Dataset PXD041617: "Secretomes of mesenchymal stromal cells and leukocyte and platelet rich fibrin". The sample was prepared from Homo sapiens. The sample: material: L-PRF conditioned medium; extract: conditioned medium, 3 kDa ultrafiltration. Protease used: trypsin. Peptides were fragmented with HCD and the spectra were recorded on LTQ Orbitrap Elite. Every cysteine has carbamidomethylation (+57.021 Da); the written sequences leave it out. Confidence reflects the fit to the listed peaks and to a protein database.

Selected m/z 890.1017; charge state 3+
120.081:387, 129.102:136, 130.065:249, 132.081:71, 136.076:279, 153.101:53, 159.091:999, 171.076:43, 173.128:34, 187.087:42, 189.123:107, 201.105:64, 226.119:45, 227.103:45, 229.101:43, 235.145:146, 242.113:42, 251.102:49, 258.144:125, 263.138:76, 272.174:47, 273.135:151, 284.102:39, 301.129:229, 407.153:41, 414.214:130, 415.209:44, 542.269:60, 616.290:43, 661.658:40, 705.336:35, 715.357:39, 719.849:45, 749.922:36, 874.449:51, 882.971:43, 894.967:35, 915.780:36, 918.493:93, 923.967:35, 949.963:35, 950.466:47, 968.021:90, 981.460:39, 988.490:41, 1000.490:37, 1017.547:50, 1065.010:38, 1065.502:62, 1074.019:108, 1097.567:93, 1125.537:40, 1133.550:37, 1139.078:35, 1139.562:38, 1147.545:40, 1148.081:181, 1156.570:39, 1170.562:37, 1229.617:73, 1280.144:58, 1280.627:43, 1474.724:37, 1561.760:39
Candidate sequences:
#1 NWIQYKEGFGHLSPTGTTEFWLG (0.90)
Mods: none; Formula: C126H174N30O35; Calculated mass: 2667.2758 Da; Intensity explained: 52%; Bond coverage: 7 of 22; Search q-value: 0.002; Source protein: Fibrinogen gamma chain (FGG, P02679); Location: 233-255
What each peak is:
120.081:387 imm(F), 129.102:136 unknown, 130.065:249 unknown, 132.081:71 unknown, 136.076:279 imm(Y), 153.101:53 unknown, 159.091:999 imm(W), 171.076:43 unknown, 173.128:34 unknown, 187.087:42 unknown, 189.123:107 y2, 201.105:64 unknown, 226.119:45 unknown, 227.103:45 unknown, 229.101:43 unknown, 235.145:146 unknown, 242.113:42 unknown, 251.102:49 unknown, 258.144:125 KE internal, 263.138:76 unknown, 272.174:47 unknown, 273.135:151 a2, 284.102:39 b2-17, 301.129:229 b2, 407.153:41 unknown, 414.214:130 b3, 415.209:44 unknown, 542.269:60 b4, 616.290:43 unknown, 661.658:40 unknown, 705.336:35 b5, 715.357:39 unknown, 719.849:45 unknown, 749.922:36 unknown, 874.449:51 unknown, 882.971:43 unknown, 894.967:35 unknown, 915.780:36 unknown, 918.493:93 unknown, 923.967:35 unknown, 949.963:35 b17-18(2+), 950.466:47 b17-18(2+) isotope, 968.021:90 unknown, 981.460:39 unknown, 988.490:41 unknown, 1000.490:37 b18-18(2+), 1017.547:50 unknown, 1065.010:38 b19-18(2+), 1065.502:62 b19-17(2+), 1074.019:108 b19(2+), 1097.567:93 unknown, 1125.537:40 unknown, 1133.550:37 unknown, 1139.078:35 unknown, 1139.562:38 unknown, 1147.545:40 b20(2+), 1148.081:181 unknown, 1156.570:39 unknown, 1170.562:37 unknown, 1229.617:73 unknown, 1280.144:58 unknown, 1280.627:43 unknown, 1474.724:37 unknown, 1561.760:39 unknown